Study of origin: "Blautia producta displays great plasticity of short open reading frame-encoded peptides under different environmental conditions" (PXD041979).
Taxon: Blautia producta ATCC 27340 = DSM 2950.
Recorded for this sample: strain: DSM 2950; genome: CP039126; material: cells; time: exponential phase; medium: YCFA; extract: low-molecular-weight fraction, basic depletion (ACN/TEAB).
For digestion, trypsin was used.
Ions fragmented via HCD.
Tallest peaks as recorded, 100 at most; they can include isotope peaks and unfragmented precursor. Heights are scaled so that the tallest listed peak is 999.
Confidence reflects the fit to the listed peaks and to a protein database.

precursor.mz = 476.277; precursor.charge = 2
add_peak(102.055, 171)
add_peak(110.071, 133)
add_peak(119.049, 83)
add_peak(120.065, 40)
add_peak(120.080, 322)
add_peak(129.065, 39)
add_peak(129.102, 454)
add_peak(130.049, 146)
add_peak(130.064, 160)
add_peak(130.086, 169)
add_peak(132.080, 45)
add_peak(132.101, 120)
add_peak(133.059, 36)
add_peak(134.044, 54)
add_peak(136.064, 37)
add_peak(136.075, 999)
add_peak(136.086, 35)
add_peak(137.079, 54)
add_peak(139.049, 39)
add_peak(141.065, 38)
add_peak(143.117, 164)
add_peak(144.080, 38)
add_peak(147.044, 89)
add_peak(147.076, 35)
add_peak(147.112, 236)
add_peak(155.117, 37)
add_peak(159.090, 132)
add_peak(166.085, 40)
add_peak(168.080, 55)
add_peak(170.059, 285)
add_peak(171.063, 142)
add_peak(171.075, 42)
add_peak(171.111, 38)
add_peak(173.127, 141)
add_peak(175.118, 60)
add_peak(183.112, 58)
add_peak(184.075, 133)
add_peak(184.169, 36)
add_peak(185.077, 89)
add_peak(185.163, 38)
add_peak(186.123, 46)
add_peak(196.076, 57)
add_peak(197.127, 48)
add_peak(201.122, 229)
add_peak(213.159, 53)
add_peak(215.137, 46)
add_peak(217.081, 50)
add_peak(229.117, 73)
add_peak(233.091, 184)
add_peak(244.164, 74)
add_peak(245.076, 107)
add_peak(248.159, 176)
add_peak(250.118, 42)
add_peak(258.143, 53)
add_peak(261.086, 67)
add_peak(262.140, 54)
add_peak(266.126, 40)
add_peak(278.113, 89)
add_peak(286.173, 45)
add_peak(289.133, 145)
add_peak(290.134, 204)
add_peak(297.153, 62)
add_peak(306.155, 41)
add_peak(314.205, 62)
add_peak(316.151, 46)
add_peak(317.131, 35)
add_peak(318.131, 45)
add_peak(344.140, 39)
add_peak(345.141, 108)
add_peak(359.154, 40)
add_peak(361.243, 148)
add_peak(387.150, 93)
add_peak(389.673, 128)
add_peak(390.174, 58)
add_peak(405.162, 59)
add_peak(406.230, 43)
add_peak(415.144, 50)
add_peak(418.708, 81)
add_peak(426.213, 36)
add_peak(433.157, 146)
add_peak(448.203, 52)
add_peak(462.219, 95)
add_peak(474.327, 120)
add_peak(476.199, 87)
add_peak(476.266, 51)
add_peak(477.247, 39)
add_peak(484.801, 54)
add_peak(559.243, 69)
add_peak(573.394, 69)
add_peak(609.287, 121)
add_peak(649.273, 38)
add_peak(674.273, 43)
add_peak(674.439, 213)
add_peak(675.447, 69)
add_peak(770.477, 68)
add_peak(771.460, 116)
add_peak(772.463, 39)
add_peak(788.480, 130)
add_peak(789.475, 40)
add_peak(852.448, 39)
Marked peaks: 129.102 [y1-H2O], 130.086 [y1-NH3], 136.075 [Y immonium], 137.079 [Y immonium isotope], 147.112 [y1], 248.159 [y2], 250.118 [a2], 261.086 [b2-NH3], 278.113 [b2], 314.205 [int. TVI], 361.243 [y3], 474.327 [y4], 573.394 [y5], 674.439 [y6], 675.447 [y6 isotope], 770.477 [y7-H2O], 771.460 [y7-NH3], 772.463 [y7-NH3 isotope], 788.480 [y7]
Proposed sequence: YNTVILTK (99%)
Mods: none | Chemical formula: C44H74N10O13 | Monoisotopic mass: 950.5437 Da | Matched intensity: 34% | Taxon: Blautia producta | Measured neutral mass: 950.539 Da